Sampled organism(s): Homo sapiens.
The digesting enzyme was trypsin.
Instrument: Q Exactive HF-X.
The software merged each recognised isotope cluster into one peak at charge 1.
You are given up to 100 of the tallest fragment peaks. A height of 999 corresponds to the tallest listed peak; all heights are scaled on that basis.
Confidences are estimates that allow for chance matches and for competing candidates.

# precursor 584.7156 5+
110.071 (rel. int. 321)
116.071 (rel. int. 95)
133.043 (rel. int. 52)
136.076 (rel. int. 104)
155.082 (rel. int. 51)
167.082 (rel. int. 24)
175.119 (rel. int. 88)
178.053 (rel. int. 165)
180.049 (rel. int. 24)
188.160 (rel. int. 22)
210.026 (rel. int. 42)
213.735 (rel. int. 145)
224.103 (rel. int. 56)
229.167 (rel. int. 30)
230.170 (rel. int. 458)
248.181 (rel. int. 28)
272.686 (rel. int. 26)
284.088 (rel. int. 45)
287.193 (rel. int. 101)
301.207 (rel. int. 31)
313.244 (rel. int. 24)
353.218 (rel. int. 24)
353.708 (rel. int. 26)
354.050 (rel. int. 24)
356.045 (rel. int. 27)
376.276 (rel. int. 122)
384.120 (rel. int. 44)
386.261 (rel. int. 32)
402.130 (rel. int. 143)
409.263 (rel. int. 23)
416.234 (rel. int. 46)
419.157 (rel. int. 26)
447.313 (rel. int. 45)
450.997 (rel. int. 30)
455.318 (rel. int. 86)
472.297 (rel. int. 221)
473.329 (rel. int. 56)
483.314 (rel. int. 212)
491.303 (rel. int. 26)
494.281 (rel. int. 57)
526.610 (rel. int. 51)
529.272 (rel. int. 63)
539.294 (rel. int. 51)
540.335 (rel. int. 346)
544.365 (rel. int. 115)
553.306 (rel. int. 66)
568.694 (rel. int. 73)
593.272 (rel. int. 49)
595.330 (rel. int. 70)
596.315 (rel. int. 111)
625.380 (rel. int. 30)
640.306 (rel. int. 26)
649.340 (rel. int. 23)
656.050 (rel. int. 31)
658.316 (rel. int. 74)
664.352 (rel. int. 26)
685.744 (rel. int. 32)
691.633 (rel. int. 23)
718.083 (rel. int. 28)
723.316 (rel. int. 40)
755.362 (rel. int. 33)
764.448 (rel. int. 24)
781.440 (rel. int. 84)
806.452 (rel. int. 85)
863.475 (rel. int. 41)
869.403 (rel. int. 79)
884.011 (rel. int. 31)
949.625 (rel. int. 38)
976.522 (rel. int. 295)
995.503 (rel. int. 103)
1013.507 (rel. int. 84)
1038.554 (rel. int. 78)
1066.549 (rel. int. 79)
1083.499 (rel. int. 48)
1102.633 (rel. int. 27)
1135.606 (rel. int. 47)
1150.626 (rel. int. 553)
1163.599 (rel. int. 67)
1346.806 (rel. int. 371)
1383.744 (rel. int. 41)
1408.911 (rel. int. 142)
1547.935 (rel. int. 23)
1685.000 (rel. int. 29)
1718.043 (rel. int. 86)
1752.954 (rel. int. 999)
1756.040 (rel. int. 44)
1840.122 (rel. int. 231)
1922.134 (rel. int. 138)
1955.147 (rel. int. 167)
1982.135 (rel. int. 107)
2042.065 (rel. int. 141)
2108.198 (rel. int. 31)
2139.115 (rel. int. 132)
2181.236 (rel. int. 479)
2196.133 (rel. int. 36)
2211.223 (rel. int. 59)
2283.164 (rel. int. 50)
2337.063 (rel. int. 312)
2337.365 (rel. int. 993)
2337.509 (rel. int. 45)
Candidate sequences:
- [TMT6plex]-GPVGPSGPPGK[TMT6plex]DGTSGHP[Oxidation]GPIGPP[Oxidation]GPR, probability 65%
- none of these, probability 35%
Annotation:
m/z 230.170: tag ion
m/z 540.335: b4
m/z 110.071: H immonium
m/z 976.522: y10
m/z 483.314: b3
m/z 2042.065: y19
m/z 2139.115: y20
m/z 596.315: y6
m/z 287.193: b1
m/z 175.119: y1
m/z 455.318: a3
m/z 806.452: y8
m/z 781.440: b7
m/z 539.294: y5
m/z 2283.164: y22
m/z 863.475: y9
m/z 2196.133: y21